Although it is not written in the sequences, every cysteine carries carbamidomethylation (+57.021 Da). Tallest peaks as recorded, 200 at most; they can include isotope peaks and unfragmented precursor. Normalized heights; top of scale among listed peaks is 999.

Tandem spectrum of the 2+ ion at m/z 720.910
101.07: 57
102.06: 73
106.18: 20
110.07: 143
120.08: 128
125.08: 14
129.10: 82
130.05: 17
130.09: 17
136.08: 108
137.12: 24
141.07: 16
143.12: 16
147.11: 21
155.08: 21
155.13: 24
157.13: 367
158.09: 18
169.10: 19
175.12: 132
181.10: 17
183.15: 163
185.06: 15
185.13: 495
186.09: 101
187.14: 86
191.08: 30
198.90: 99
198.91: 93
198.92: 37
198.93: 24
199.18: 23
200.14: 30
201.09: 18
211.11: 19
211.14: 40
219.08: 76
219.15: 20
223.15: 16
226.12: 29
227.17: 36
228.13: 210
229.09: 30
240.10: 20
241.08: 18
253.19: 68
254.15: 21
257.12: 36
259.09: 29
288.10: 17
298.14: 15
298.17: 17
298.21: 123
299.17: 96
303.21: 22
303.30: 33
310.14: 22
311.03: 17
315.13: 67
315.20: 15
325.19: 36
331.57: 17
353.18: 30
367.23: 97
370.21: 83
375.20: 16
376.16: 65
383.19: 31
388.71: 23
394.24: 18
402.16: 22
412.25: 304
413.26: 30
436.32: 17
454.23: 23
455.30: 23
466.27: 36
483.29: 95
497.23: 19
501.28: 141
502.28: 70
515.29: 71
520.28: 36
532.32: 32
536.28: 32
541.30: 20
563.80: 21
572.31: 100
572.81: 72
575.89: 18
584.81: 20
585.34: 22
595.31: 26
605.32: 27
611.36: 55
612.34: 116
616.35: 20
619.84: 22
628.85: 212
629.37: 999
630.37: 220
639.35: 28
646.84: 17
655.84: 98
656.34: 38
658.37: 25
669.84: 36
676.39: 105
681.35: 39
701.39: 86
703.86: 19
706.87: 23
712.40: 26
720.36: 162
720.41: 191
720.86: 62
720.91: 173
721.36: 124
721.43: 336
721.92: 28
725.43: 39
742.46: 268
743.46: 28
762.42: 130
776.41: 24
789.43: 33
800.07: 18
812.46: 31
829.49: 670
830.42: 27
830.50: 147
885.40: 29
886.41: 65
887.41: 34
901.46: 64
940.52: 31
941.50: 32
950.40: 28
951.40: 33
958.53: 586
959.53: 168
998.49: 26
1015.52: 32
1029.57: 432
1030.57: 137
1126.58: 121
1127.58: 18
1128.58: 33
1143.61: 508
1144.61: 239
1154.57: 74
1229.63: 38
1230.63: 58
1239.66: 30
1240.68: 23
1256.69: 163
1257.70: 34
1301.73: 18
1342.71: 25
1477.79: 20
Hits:
1. ALLNAESLPTQRK (very strong, 99%)
Mods: none; Explained intensity: 63%; Cleavages seen: 10 of 12; Species: Homo sapiens
Fragment assignments: 101.07 Q immonium; 102.06 E immonium; 129.10 y1-H2O; 130.09 y1-NH3; 147.11 y1; 157.13 a2; 158.09 internal NA-CO; 183.15 internal LP-CO; 185.13 b2; 186.09 internal NA; 199.18 internal LL-CO; 200.14 internal LN-CO; 201.09 internal AE; 211.14 internal LP; 227.17 internal LL; 228.13 internal LN; 298.17 internal SLP; 298.21 b3; 299.17 internal LNA; 303.21 y2; 315.13 internal NAE; 394.24 b4-H2O; 402.16 internal NAES; 412.25 b4; 413.26 y3-H2O; 455.30 a5; 466.27 b5-NH3; 483.29 b5; 515.29 y9++; 532.32 y4; 563.80 y10-NH3++; 572.31 y10++; 572.81 y10++ M+1; 595.31 b6-NH3; 611.36 y5-H2O; 619.84 y11-H2O++; 628.85 y11++; 629.37 y5; 630.37 y5 M+1; 639.35 b12-NH3++; 676.39 y12-H2O++; 681.35 b7-H2O; 712.40 parent-NH3++; 720.91 parent++; 725.43 y6-NH3; 742.46 y6; 743.46 y6 M+1; 829.49 y7; 940.52 y8-H2O; 941.50 y8-NH3; 958.53 y8; 959.53 y8 M+1; 1029.57 y9; 1030.57 y9 M+1; 1126.58 y10-NH3; 1127.58 y10-NH3 M+1; 1143.61 y10; 1144.61 y10 M+1; 1239.66 y11-NH3; 1256.69 y11; 1257.70 y11 M+1

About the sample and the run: Species of origin: Homo sapiens. Sample details: strain: HEK293; material: cells; extract: total proteome; method: SILAC labelling; fraction: 04. The proteins had been digested by trypsin. Fragmented using HCD.